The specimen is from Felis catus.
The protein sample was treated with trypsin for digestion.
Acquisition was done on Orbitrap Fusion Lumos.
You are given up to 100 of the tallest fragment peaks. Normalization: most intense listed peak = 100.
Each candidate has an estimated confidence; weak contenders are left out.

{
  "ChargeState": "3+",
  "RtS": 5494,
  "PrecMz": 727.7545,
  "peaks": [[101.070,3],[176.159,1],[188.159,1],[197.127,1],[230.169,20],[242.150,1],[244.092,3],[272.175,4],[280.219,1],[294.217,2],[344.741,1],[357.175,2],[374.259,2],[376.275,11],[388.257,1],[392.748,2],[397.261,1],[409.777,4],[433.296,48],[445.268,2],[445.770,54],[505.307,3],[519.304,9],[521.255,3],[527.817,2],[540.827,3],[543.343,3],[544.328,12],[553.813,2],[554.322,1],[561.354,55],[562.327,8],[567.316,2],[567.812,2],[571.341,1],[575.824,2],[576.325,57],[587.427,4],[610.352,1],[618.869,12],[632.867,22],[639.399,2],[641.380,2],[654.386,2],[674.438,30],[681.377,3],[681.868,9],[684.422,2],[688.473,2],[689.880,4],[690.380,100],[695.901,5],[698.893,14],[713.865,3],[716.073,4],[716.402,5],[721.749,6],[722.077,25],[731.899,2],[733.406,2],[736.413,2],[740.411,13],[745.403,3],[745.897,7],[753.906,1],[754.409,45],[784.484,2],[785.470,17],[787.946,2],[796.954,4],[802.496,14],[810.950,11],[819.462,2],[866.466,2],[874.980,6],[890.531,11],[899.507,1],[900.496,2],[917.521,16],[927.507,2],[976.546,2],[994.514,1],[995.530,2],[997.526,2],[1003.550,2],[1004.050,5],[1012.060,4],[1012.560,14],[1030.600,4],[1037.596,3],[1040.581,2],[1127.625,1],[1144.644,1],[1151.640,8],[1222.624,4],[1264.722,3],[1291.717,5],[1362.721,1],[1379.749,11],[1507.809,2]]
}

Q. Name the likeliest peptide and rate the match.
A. [TMT6plex]-K[TMT6plex]TSDFNLDQLQGK[TMT6plex]
Confidence in the match: 99%

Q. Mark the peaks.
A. 376.275 y(1), 433.296 y(2), 561.354 y(3), 674.438 y(4), 802.496 y(5), 917.521 y(6), 1030.600 y(7), 1144.644 y(8), 1291.717 y(9), 587.427 b(1), 294.217 b(1)(2+), 688.473 b(2), 344.741 b(2)(2+), 388.257 b(3)(2+), 890.531 b(4), 445.770 b(4)(2+), 1037.596 b(5), 519.304 b(5)(2+), 1151.640 b(6), 576.325 b(6)(2+), 1264.722 b(7), 632.867 b(7)(2+), 1379.749 b(8), 690.380 b(8)(2+), 1507.809 b(9), 754.409 b(9)(2+), 810.950 b(10)(2+), 874.980 b(11)(2+), 543.343 y(3)-18, 544.328 y(3)-17, 785.470 y(5)-17, 899.507 y(6)-18, 900.496 y(6)-17, 1127.625 y(8)-17, 567.316 b(6)-18(2+), 567.812 b(6)-17(2+), 1362.721 b(8)-17, 681.377 b(8)-18(2+), 681.868 b(8)-17(2+), 745.403 b(9)-18(2+), 745.897 b(9)-17(2+), 866.466 b(11)-17(2+), 721.749 parent-18(3+), 722.077 parent-17(3+), 242.150 QL internal, 244.092 DQ internal, 357.175 LDQ internal, 101.070 immonium Q, 230.169 intact tag

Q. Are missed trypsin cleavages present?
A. Missed cleavage count: 1; located after K1.

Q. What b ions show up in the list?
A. b1, b2, b3, b4, b5, b6, b7, b8, b9, b10 and b11.

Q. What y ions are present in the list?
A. y1, y2, y3, y4, y5, y6, y7, y8 and y9.

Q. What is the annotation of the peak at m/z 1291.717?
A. The ion y(9) gives the peak at m/z 1291.717; it corresponds to the last 9 residues (FNLDQLQGK), charge 1+.